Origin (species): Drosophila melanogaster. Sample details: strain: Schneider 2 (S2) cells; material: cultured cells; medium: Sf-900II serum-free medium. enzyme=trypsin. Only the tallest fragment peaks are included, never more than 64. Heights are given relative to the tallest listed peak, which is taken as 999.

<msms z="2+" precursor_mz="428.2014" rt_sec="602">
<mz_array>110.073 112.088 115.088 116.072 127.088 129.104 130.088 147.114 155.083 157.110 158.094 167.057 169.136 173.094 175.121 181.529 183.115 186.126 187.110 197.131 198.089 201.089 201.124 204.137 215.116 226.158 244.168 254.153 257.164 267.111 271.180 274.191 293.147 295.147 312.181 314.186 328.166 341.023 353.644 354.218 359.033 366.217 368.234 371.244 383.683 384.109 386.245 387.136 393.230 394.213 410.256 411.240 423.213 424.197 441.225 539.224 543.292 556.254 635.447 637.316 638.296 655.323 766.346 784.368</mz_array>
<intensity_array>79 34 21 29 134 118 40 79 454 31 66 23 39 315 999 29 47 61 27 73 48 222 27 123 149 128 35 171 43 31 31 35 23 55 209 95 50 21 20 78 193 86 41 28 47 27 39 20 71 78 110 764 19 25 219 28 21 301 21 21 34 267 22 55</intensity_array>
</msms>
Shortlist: {"AEVDEHR": "99%"}
Modified residues: none; Intensity explained: 45%; From protein: Pescadillo homolog (CG4364, Q9VL96); Observed mass: 854.388 Da
Explained peaks:
y1: 175.121
y2: 312.181
y3: 441.225
y4: 556.254
y5: 655.323
y5²⁺: 328.166
y6: 784.368
b2: 201.089
y1-H2O: 157.110
y1-NH3: 158.094
y3-H2O: 423.213
y3-NH3: 424.197
y4-NH3: 539.224
y5-H2O: 637.316
y5-NH3: 638.296
y6-H2O²⁺: 383.683
a2: 173.094
internal EH: 267.111
imm H: 110.073
imm R-NH3: 112.088